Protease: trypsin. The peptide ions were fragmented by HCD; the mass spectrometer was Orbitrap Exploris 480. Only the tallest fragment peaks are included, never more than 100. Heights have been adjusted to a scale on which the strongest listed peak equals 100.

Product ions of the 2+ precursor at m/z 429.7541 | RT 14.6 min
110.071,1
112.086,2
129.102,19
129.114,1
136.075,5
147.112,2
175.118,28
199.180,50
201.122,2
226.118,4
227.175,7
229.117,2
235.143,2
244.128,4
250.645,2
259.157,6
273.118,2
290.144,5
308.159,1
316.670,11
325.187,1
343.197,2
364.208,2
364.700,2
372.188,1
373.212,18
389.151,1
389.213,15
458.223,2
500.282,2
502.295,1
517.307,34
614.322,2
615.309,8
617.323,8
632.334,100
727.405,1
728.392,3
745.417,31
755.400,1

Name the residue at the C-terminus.
Arginine (R)

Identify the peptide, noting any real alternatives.
IIDKVDR [0.99]

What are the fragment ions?
112.086 immonium R-NH3; 129.114 immonium R; 175.118 y1; 199.180 a2; 201.122 internal ID-CO; 227.175 b2; 229.117 internal ID; 244.128 internal DK; 250.645 y4-NH3 2+; 259.157 y4 2+; 273.118 y2-NH3; 290.144 y2; 308.159 y5-NH3 2+; 316.670 y5 2+; 343.197 internal DKV; 364.208 y6-H2O 2+; 364.700 y6-NH3 2+; 372.188 y3-NH3; 373.212 y6 2+; 389.213 y3; 458.223 internal DKVD; 500.282 y4-NH3; 517.307 y4; 614.322 y5-H2O; 615.309 y5-NH3; 632.334 y5; 727.405 y6-H2O; 728.392 y6-NH3; 745.417 y6